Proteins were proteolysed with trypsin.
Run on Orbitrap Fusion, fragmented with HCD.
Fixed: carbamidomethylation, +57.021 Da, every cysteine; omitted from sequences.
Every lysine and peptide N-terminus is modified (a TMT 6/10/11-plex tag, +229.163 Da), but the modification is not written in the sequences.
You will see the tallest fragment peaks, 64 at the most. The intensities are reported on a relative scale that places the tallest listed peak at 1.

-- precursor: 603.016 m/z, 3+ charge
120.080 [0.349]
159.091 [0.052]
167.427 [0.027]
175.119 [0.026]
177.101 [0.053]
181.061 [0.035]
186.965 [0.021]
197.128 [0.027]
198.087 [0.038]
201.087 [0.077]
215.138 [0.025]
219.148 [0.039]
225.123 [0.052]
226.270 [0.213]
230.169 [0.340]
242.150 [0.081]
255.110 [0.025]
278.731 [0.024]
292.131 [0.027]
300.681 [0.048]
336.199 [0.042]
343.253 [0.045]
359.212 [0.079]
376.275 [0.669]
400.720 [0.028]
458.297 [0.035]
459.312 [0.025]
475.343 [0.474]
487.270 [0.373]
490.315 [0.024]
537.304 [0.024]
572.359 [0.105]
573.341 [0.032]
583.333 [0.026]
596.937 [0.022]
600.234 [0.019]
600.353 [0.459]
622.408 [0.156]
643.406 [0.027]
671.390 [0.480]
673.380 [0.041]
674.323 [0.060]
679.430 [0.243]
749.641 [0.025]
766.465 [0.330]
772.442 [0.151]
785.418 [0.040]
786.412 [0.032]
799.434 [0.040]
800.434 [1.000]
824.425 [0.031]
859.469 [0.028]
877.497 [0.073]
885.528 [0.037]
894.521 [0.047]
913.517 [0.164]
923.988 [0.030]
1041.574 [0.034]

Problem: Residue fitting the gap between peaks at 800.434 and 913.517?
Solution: For a gap of 113.083, the match is leucine or isoleucine (L/I), with residue mass 113.084.

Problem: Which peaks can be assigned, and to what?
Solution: immonium F (120.08), internal AE (201.09), cleaved tag (230.17), internal QL (242.15), internal SGF (292.13), b1 (359.21), y1 (376.28), y2 (475.34), b2 (487.27), a3 (572.36), b3-NH3 (583.33), b3 (600.35), y3 (622.41), b4 (671.39), y4 (679.43), y5 (766.47), a5 (772.44), b5 (800.43), y6-NH3 (877.50), a6 (885.53), y6 (894.52), b6 (913.52), b7 (1041.57)

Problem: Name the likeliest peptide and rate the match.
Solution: EQLAELQSGFVK, firm, 99%

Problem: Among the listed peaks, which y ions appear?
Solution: y1, y2, y3, y4, y5 and y6.

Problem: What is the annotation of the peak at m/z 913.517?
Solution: The signal at m/z 913.517 is annotated b6: the first 6 residues (EQLAEL), charge 1+.

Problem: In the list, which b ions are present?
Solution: b1, b2, b3, b4, b5, b6 and b7.